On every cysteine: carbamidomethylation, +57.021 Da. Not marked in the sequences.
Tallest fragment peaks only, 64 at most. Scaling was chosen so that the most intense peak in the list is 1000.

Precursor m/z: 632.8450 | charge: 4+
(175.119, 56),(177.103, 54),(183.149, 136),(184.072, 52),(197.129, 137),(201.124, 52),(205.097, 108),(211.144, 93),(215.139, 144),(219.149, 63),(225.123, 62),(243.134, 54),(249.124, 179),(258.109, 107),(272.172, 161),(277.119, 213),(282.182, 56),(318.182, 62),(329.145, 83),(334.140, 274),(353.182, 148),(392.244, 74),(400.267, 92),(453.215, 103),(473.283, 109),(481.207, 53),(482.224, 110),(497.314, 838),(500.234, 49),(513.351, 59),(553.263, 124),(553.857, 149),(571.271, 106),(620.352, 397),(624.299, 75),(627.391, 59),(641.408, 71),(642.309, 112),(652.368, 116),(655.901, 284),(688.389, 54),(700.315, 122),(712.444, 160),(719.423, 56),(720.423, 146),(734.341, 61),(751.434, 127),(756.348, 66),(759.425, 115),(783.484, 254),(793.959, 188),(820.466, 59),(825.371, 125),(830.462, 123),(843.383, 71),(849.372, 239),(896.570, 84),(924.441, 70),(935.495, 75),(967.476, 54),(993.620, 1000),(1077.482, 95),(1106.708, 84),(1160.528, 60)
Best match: EIQEAAGGSVFEGFLPLAAQLKPR - 0.99
Modifications: none
Mass error: +2.9 ppm
Explained intensity: 74%
Cleavages seen: 20 of 23
Protein: ATP-dependent helicase, DEAD/DEAH-box family (dedA, Q1D015)
Taxon: Myxococcus xanthus
Observed mass: 2527.351 Da
Residues the ladder does not order: E1-I2, Q3-E4
Fragment ions:
175.119  y1
272.172  y2
400.267  y3
513.351  y4
641.408  y5
712.444  y6
783.484  y7
392.244  y7 2+
896.570  y8
993.620  y9
497.314  y9 2+
1106.708  y10
553.857  y10 2+
627.391  y11 2+
655.901  y12 2+
720.423  y13 2+
793.959  y14 2+
243.134  b2
500.234  b4
571.271  b5
642.309  b6
756.348  b8
843.383  b9
225.123  b2-H2O
353.182  b3-H2O
482.224  b4-H2O
553.263  b5-H2O
624.299  b6-H2O
825.371  b9-H2O
924.441  b10-H2O
215.139  a2
177.103  internal GF-CO
183.149  internal LP-CO
205.097  internal GF
211.144  internal LP
249.124  internal FE-CO
258.109  internal QE
277.119  internal FE
282.182  internal PLA
318.182  internal GFL
329.145  internal QEA
334.140  internal FEG
481.207  internal FEGF
Probably mixed in: VQDEEVPVAVAALEALDK/3 at m/z 632.67, with y6 688.389, b6 700.315, y7 759.425, y8 830.462, b9 967.476

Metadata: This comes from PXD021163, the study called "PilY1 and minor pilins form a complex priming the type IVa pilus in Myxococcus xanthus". Sample species: Myxococcus xanthus DK 1622. The digest was prepared with trypsin. Measured on Q Exactive.